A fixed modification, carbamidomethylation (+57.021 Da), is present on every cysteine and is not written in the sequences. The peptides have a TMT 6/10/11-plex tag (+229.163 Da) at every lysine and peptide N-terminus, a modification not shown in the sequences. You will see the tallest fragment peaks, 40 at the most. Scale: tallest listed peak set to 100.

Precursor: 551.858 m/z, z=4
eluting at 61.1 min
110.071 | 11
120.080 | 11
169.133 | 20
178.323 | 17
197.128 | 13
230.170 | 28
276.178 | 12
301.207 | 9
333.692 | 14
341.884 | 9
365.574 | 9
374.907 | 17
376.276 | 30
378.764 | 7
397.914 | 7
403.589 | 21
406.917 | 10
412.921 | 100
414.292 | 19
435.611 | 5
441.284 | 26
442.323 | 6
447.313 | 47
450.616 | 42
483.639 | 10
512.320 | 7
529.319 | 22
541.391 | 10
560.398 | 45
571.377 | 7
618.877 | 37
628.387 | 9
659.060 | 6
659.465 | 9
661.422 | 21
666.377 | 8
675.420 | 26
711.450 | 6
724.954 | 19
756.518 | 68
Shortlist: {"AIHNKVNIVPVIAK via the M+1 peak": "85%"}
Mods: only the fixed ones
Calculated monoisotopic mass: 2202.4185 Da
Measured neutral mass: 2203.403 Da (M+1 peak)
Order taken from the database: N4-V9
Peak identities:
| m/z | ion |
|---|---|
| 110.071 | imm(H) |
| 230.170 | tag ion |
| 276.178 | b3^2 |
| 301.207 | b1 |
| 376.276 | y1 |
| 378.764 | y5^2 |
| 414.292 | b2 |
| 447.313 | y2 |
| 560.398 | y3 |
| 571.377 | int(NKV) |
| 659.465 | y4 |
| 756.518 | y5 |

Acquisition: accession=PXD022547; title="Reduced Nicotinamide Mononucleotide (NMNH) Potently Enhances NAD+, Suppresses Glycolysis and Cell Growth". organism=Homo sapiens. Sample conditions: material: cultured cells. Proteolytic enzyme: trypsin. Fragmentation: HCD; instrument: Orbitrap Fusion Lumos.